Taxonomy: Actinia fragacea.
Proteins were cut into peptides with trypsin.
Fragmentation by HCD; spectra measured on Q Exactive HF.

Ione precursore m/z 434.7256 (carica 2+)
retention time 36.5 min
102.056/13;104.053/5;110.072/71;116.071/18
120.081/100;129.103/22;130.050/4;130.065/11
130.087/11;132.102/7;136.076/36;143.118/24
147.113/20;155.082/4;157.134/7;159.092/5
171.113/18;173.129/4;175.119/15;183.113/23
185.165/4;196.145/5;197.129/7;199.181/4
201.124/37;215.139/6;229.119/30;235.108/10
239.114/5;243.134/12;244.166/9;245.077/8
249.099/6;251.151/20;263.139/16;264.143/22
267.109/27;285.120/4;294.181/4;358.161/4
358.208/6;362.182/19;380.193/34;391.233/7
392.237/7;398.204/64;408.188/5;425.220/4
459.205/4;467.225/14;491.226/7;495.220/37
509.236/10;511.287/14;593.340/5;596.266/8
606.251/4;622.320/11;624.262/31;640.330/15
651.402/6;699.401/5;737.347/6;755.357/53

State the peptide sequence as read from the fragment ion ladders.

Precursor m/z 434.7256, charge 2+, neutral mass 867.437 Da.

y ions read from the C-terminal end; the starting point is water plus a proton (19.018):
y1 132.102: +113.084 = L/I
y3 398.204: +266.102 = a gap, perhaps E + H
y4 511.287: +113.083 = L/I
y5 640.330: +129.043 = E
y6 755.357: +115.027 = D
From the end of the y ladder to the whole peptide (MH+): 113.09 = L/I

Stepping through the b ions from the N-terminus, beginning from a proton (1.007):
b2 229.119: +228.112 = a gap, perhaps D + L/I, or E + V, or M + P
b3 358.161: +129.042 = E
b ion 737.347: +379.186 = a gap, not read here
End of the b ladder to MH+ - H2O: 113.09 = L/I

What the steps support is LDEL[266.102 Da]L; they leave the rest open. L is written for L/I.

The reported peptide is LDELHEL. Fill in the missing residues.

HE weighs 266.102, for the gap of 266.102.
Peptide mass: 867.434 Da (calculated).

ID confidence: 0.98
Matched peaks: y(1) at 132.102, y(3) at 398.204, y(4) at 511.287, y(5) at 640.330, y(6) at 755.357, b(2) at 229.119, b(3) at 358.161, b(6) at 737.347, y(2)-H2O at 243.134, y(3)-H2O at 380.193, y(5)-H2O at 622.320, a(2) at 201.124, DELH internal at 495.220, ELHE internal at 509.236, imm E at 102.056, imm H at 110.072